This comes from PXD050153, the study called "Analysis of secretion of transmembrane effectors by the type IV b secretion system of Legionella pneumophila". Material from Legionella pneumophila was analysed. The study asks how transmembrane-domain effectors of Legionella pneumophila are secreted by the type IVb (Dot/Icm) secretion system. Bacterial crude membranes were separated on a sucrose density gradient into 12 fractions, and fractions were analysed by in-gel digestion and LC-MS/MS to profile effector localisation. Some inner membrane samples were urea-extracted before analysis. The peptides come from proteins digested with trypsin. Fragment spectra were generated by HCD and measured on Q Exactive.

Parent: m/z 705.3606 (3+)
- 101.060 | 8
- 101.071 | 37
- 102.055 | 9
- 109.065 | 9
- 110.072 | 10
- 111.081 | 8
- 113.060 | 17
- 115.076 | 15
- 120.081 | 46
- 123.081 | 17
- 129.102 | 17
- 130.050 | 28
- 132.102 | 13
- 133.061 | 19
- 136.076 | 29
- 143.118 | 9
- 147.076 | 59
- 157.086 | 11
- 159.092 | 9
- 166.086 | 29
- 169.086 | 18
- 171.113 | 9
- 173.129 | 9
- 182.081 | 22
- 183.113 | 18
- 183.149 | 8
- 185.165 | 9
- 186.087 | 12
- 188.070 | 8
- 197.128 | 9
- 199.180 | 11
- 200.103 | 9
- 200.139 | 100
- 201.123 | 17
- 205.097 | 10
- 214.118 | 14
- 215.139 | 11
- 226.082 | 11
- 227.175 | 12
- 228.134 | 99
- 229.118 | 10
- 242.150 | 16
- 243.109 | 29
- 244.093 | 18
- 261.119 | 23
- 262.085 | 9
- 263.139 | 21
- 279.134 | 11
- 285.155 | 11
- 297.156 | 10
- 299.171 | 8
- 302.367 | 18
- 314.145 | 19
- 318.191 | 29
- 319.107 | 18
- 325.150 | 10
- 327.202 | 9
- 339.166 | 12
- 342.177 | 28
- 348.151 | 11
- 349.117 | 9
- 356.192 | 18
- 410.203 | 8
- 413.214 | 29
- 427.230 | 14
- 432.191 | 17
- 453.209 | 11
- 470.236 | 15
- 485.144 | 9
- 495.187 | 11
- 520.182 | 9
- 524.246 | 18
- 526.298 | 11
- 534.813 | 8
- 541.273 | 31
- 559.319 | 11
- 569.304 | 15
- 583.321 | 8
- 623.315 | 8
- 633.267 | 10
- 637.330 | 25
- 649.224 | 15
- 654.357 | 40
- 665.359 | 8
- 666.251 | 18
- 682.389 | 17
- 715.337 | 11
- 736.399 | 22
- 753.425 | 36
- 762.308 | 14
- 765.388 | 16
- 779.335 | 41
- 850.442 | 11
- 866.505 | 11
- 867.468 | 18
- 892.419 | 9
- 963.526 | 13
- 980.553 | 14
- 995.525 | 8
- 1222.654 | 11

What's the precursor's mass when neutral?
M = (m/z − 1.00728) × 3 = 2113.060 Da.

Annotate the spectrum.
101.071 imm Q | 130.050 y(1)-NH3 | 143.118 int. IG-CO | 147.076 y(1) | 171.113 int. IG | 186.087 int. NA | 199.180 int. II-CO | 200.103 int. AQ | 200.139 a(2) | 214.118 int. VN | 227.175 int. II | 228.134 b(2) | 242.150 int. QI | 243.109 y(2)-H2O | 244.093 y(2)-NH3 | 261.119 y(2) | 262.085 int. NM(ox) | 285.155 int. IGN | 299.171 int. LNA | 314.145 int. NAQ | 319.107 int. GNM(ox) | 325.150 b(3)-NH3 | 327.202 int. IVN | 342.177 b(3) | 348.151 y(3) | 349.117 int. NM(ox)S | 356.192 int. LNQ | 413.214 b(4) | 427.230 int. LNAQ | 432.191 int. IGNM(ox) | 470.236 int. NLNQ | 495.187 y(4) | 524.246 b(5)-NH3 | 541.273 b(5) | 637.330 b(6)-NH3 | 649.224 y(6)-NH3 | 654.357 b(6) | 666.251 y(6) | 715.337 y(7)-CH4SO | 736.399 b(7)-NH3 | 753.425 b(7) | 762.308 y(7)-NH3 | 779.335 y(7) | 850.442 b(8)-NH3 | 867.468 b(8) | 892.419 y(8) | 963.526 b(9)-NH3 | 980.553 b(9) | 1222.654 b(11)

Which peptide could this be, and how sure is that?
NLNAQIVNLNQIIGNM(ox)SNQ
Probability correct: 0.99
Alternative assignments: none

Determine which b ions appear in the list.
b2, b3, b4, b5, b6, b7, b8, b9 and b11.

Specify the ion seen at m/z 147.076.
The peak at m/z 147.076 is assigned to y(1), which represents the last residue (Q), charge 1+.

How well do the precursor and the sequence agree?
The computed m/z is 705.3601; the error is therefore +0.6 ppm.